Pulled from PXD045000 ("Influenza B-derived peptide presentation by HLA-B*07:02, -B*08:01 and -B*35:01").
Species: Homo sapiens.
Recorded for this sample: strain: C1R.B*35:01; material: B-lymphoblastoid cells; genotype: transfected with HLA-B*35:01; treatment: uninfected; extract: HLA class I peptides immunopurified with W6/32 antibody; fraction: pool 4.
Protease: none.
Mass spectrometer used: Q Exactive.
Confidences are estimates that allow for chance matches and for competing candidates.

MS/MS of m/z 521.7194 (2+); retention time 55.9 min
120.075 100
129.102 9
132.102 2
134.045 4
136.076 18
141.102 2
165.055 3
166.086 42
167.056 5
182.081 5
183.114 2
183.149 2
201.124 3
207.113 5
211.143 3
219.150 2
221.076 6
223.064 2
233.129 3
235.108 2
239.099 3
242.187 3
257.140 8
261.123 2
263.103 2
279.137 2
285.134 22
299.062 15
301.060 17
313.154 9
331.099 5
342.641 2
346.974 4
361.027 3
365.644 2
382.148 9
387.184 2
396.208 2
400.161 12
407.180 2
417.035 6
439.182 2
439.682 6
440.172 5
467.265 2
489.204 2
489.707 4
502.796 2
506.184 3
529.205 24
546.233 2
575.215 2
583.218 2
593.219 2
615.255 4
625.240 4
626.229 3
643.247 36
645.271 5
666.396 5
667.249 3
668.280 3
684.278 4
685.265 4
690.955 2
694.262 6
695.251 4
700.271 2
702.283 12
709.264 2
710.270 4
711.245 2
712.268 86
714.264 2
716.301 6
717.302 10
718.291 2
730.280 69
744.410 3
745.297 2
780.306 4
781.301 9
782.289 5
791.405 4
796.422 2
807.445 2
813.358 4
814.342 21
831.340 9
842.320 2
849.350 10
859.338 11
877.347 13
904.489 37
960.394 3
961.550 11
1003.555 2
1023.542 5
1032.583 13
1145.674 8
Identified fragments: 166.09 [y1+ +F] | 313.15 [y2+ +F] | 285.13 [b2+ +HF] | 400.16 [b3+ +D] | 529.21 [b4+ +E] | 643.25 [b5+ +N] | 730.28 [b6+ +S] | 365.64 [b6++] | 877.35 [b7+ +F] | 439.18 [b7++] | 382.15 [b3-H2O+] | 625.24 [b5-H2O+] | 712.27 [b6-H2O+] | 859.34 [b7-H2O+] | 257.14 [a2+] | 615.26 [a5+] | 702.28 [a6+] | 849.35 [a7+] | 207.11 [int. SF-CO] | 235.11 [int. SF] | 263.10 [int. FD] | 506.18 [int. FDEN]
Best hit: HFDENSFF
Estimated probability: 0.99
Mods: none
Calculated monoisotopic mass: 1041.4192 Da
Mass error: +4.8 ppm
Matched intensity: 45%
Bonds covered: 6 of 7
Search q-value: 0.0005
Organism: Homo sapiens
Observed mass: 1041.424 Da